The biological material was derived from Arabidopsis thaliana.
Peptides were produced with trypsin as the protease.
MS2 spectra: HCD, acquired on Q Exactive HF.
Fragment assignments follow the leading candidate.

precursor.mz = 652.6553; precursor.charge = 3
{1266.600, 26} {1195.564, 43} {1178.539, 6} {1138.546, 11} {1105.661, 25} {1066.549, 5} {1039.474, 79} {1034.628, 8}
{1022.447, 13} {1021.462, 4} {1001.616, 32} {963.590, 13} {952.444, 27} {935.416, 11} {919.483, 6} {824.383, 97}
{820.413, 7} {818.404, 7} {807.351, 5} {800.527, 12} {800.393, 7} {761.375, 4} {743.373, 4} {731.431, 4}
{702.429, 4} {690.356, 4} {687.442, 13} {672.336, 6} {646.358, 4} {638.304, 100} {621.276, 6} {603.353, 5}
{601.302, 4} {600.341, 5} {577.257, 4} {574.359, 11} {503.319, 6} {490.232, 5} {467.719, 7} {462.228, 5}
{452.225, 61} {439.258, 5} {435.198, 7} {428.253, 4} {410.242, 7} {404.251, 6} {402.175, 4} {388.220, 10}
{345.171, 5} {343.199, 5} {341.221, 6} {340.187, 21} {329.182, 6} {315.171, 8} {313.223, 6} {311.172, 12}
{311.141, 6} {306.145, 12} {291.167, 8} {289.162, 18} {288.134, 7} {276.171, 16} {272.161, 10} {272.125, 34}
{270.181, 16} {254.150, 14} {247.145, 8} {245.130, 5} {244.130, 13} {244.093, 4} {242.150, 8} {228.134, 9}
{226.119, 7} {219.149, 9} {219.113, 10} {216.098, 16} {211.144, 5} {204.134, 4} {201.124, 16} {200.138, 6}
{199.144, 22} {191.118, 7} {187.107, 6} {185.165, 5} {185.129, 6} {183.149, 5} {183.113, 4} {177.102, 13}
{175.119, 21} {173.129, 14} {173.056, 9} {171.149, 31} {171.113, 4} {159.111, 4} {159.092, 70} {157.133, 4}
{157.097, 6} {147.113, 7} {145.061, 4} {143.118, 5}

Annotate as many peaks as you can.
175.119 [y1] | 289.162 [y2] | 452.225 [y3] | 638.304 [y4] | 824.383 [y5] | 952.444 [y6] | 1039.474 [y7] | 1138.546 [y8] | 1195.564 [y9] | 1266.600 [y10] | 173.056 [b2] | 272.125 [b3] | 490.232 [b5] | 577.257 [b6] | 818.404 [b9] | 435.198 [y3-NH3] | 621.276 [y4-NH3] | 311.141 [y4-NH3^2] | 807.351 [y5-NH3] | 935.416 [y6-NH3] | 1021.462 [y7-H2O] | 1022.447 [y7-NH3] | 1178.539 [y9-NH3] | 672.336 [b7-H2O] | 743.373 [b8-H2O] | 800.393 [b9-H2O] | 145.061 [a2] | 244.130 [a3] | 157.097 [int(GV)] | 157.133 [int(LA-CO)] | 173.129 [int(SL-CO)] | 183.113 [int(SL-H2O)] | 185.129 [int(LA)] | 187.107 [int(VS)] | 191.118 [int(FA-CO)] | 201.124 [int(SL)] | 216.098 [int(SQ)] | 219.113 [int(FA)] | 219.149 [int(VF-CO)] | 228.134 [int(AGV)] | 242.150 [int(LAG)] | 247.145 [int(VF)] | 254.150 [int(ASL-H2O)] | 272.161 [int(ASL)] | 288.134 [int(FAS-H2O)] | 306.145 [int(FAS)] | 329.182 [int(SLAG)] | 341.221 [int(LAGV)] | 343.199 [int(ASLA)] | 402.175 [int(SQW)] | 159.092 [W immonium]

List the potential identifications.
GDVFASLAGVSQWWYNR
Confidence: confident, 99%
Runners-up: -

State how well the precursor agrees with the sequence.
Calculation gives m/z 652.6515, hence an error of +5.9 ppm.

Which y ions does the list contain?
y1, y2, y3, y4, y5, y6, y7, y8, y9 and y10.